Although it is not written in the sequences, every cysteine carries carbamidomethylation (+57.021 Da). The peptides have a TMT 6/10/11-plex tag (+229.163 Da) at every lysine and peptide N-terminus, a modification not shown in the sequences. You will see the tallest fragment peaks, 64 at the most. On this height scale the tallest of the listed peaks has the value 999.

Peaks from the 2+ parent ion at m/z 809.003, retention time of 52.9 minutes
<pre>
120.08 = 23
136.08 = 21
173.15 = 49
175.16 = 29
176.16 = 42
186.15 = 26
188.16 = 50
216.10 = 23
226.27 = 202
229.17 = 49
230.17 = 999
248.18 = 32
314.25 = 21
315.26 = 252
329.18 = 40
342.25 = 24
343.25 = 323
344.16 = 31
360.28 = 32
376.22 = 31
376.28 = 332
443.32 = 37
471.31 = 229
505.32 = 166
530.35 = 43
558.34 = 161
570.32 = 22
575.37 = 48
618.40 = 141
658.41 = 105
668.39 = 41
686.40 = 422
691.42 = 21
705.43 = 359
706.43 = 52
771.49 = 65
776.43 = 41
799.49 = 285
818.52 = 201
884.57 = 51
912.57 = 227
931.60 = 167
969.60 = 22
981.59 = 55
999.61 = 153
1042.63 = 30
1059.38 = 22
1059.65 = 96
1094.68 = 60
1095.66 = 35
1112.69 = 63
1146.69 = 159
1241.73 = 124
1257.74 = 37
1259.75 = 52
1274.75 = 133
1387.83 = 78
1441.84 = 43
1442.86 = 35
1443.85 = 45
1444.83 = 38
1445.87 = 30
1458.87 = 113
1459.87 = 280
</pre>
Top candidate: LQSQLLSLEK
ID confidence: tentative, 50%
Also possible: LQSQLLSIEK (tentative, 50%)
Precursor neutral mass: 1615.991 Da
Fragment ions, taking the likeliest candidate:
376.28  y(1)
505.32  y(2)
618.40  y(3)
705.43  y(4)
818.52  y(5)
931.60  y(6)
1059.65  y(7)
1146.69  y(8)
1274.75  y(9)
343.25  b(1)
471.31  b(2)
558.34  b(3)
686.40  b(4)
799.49  b(5)
912.57  b(6)
999.61  b(7)
1112.69  b(8)
1241.73  b(9)
1042.63  y(7)-NH3
668.39  b(4)-H2O
981.59  b(7)-H2O
1094.68  b(8)-H2O
1095.66  b(8)-NH3
315.26  a(1)
443.32  a(2)
530.35  a(3)
658.41  a(4)
771.49  a(5)
884.57  a(6)
216.10  internal QS
329.18  internal SQL
344.16  internal QSQ
230.17  intact tag

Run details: Sample organism: Homo sapiens. Sample conditions: strain: SaOS-2; material: osteosarcoma cells; tmt mix: MST4 overexpression and empty vector control, three replicates each. The peptides result from digestion with trypsin. For these measurements the instrument was Orbitrap Fusion and fragmentation was done by HCD.